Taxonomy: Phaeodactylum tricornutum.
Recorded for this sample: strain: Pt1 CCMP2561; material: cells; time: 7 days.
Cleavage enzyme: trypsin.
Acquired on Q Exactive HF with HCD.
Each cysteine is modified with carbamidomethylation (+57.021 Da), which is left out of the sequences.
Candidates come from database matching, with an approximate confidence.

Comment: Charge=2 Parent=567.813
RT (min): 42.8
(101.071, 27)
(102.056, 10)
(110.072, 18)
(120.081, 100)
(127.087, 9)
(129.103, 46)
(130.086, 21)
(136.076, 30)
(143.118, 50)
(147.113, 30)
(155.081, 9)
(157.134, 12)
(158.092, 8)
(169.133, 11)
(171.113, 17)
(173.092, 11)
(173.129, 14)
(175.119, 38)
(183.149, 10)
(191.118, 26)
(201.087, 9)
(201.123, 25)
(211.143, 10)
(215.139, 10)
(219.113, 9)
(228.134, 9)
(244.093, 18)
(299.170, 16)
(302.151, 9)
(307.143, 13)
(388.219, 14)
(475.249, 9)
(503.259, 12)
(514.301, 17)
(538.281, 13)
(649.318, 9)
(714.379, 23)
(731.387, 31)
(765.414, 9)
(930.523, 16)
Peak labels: 147.113 y1 +K, 538.281 y4 +DYL, 765.414 y6 +VQ, 171.113 b2 +AV, 299.170 b3 +Q, 129.103 y1-H2O, 130.086 y1-NH3, 649.318 y5-NH3, 143.118 a2, 101.071 immonium Q, 136.076 immonium Y
Possible peptides:
* AVQAVQDYLK	firm, 99%
Calculated mass: 1133.6081 Da
Intensity explained: 34%
Backbone bonds with an ion: 5 of 9
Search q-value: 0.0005
Source protein: Uncharacterized protein (PTTT1_LOCUS16408, A0A8J9X2U7)
Protein positions: 85-94
Species: Phaeodactylum tricornutum